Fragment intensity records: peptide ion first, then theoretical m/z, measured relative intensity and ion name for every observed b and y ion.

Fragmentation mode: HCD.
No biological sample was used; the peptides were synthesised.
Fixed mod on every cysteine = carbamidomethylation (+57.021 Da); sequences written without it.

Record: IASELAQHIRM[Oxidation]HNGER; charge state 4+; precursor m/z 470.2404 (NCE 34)
175.119:35 [y1]
181.095:1 [y3^2+]
185.128:35 [b2]
272.160:3 [b3]
361.183:5 [y3]
389.193:4 [y9^3+]
401.203:12 [b4]
455.558:14 [y11^3+]
458.214:17 [y7^2+]
475.226:9 [y4]
493.253:28 [y12^3+]
514.756:21 [y8^2+]
536.267:6 [y13^3+]
565.278:38 [y14^3+]
568.614:6 [b15^3+]
583.286:42 [y9^2+]
588.957:9 [y15^3+]
612.285:10 [y5]
647.315:42 [y10^2+]
682.834:100 [y11^2+]
739.376:78 [y12^2+]
803.897:28 [y13^2+]
847.413:14 [y14^2+]
852.418:3 [b15^2+]

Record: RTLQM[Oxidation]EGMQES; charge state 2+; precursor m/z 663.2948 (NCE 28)
106.050:8 [y1]
235.092:16 [y2]
258.156:6 [b2]
323.671:6 [b5^2+]
363.151:14 [y3]
371.240:17 [b3]
388.192:10 [b6^2+]
416.703:55 [b7^2+]
482.223:19 [b8^2+]
494.192:2 [y4]
499.299:38 [b4]
546.252:11 [b9^2+]
551.213:1 [y5]
610.774:26 [b10^2+]
646.334:21 [b5]
680.256:1 [y6]
775.377:33 [b6]
827.291:2 [y7]
832.398:85 [b7]
955.350:1 [y8]
963.439:100 [b8]
1091.497:61 [b9]
1220.540:2 [b10]

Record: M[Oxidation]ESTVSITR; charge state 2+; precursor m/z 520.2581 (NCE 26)
175.119:6 [y1]
276.167:18 [y2]
277.085:58 [b2]
288.179:1 [y5^2+]
338.703:1 [y6^2+]
364.117:18 [b3]
382.219:1 [y7^2+]
389.251:10 [y3]
446.740:1 [y8^2+]
465.165:4 [b4]
476.283:67 [y4]
564.233:3 [b5]
575.351:31 [y5]
651.265:1 [b6]
676.399:42 [y6]
763.431:100 [y7]
892.473:14 [y8]

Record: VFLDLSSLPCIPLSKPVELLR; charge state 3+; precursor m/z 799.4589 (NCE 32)
175.119:6 [y1]
247.144:91 [b2]
315.203:6 [y5^2+]
360.228:9 [b3]
363.729:1 [y6^2+]
401.287:5 [y3]
427.777:1 [y7^2+]
475.255:23 [b4]
527.835:1 [y9^2+]
530.330:2 [y4]
576.361:25 [y10^2+]
588.339:4 [b5]
632.903:8 [y11^2+]
675.371:1 [b6]
712.918:3 [y12^2+]
726.451:26 [y6]
761.445:100 [y13^2+]
817.987:12 [y14^2+]
854.546:6 [y7]
861.503:11 [y15^2+]
875.487:1 [b8]
905.019:21 [y16^2+]
941.578:9 [y8]
961.561:8 [y17^2+]
1019.074:10 [y18^2+]
1054.662:4 [y9]
1075.616:7 [y19^2+]
1149.151:1 [y20^2+]
1151.715:92 [y10]
1264.799:6 [y11]
1342.708:1 [b12]
1424.829:3 [y12]
1521.882:27 [y13]
1634.966:1 [y14]
1721.998:1 [y15]

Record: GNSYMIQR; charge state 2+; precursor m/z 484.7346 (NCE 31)
172.072:31 [b2]
175.119:20 [y1]
259.104:12 [b3]
274.155:2 [y4^2+]
303.178:23 [y2]
355.686:1 [y5^2+]
416.262:52 [y3]
422.167:1 [b4]
547.302:100 [y4]
553.208:1 [b5]
710.365:38 [y5]
797.397:46 [y6]

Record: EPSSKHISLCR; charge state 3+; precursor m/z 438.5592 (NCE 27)
175.119:8 [y1]
268.136:2 [y4^2+]
335.150:8 [y2]
390.206:2 [b7^2+]
393.208:15 [y6^2+]
448.234:23 [y3]
457.255:5 [y7^2+]
490.264:1 [b9^2+]
500.771:9 [y8^2+]
535.266:100 [y4]
544.287:32 [y9^2+]
570.279:1 [b10^2+]
779.405:1 [b7]
785.409:5 [y6]

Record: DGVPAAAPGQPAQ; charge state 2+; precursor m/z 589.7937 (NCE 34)
147.076:54 [y1]
173.056:7 [b2]
218.114:18 [y2]
272.124:9 [b3]
315.166:100 [y3]
369.177:2 [b4]
440.214:2 [b5]
443.225:3 [y4]
500.246:1 [y5]
511.251:6 [b6]
582.288:7 [b7]
597.299:48 [y6]
668.336:9 [y7]
739.373:1 [y8]
864.421:2 [b10]
907.463:5 [y10]
1032.511:1 [b12]

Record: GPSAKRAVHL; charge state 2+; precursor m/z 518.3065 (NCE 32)
132.102:3 [y1]
155.081:10 [b2]
269.161:29 [y2]
397.753:4 [y7^2+]
439.266:26 [y4]
441.269:6 [y8^2+]
452.759:100 [b9^2+]
489.796:10 [y9^2+]
595.367:7 [y5]
597.347:4 [b6]
723.462:10 [y6]
767.452:28 [b8]
794.500:9 [y7]
881.532:26 [y8]

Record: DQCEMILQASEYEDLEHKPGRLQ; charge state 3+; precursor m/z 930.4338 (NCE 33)
147.076:58 [y1]
244.093:43 [b2]
260.160:12 [y2]
404.123:17 [b3]
473.283:9 [y4]
533.166:18 [b4]
570.336:100 [y5]
664.207:12 [b5]
698.431:24 [y6]
742.878:8 [y12^2+]
835.490:25 [y7]
850.916:16 [y14^2+]
886.434:38 [y15^2+]
950.463:13 [y16^2+]
964.532:11 [y8]
1007.005:30 [y17^2+]
1063.547:9 [y18^2+]

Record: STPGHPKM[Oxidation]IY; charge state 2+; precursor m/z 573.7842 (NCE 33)
182.081:18 [y1]
189.087:29 [b2]
295.165:12 [y2]
343.161:1 [b4]
402.707:13 [y6^2+]
426.705:3 [b8^2+]
431.218:4 [y7^2+]
442.201:7 [y3]
479.744:100 [y8^2+]
483.247:4 [b9^2+]
530.268:5 [y9^2+]
570.296:5 [y4]
577.273:1 [b6]
667.348:52 [y5]
705.368:5 [b7]
804.407:5 [y6]
852.403:4 [b8]
861.429:9 [y7]
958.482:48 [y8]
965.487:3 [b9]

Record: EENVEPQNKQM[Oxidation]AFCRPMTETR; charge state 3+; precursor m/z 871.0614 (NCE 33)
175.119:26 [y1]
259.092:31 [b2]
276.167:100 [y2]
373.135:53 [b3]
472.204:21 [b4]
708.315:33 [y11^2+]
1005.969:80 [y16^2+]
1070.490:33 [y17^2+]

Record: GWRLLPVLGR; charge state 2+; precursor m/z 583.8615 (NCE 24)
175.119:33 [y1]
400.209:37 [b3]
462.311:27 [y8^2+]
541.346:100 [y5]
626.377:31 [b5]
654.430:30 [y6]
767.514:26 [y7]
935.583:25 [b8]
992.604:31 [b9]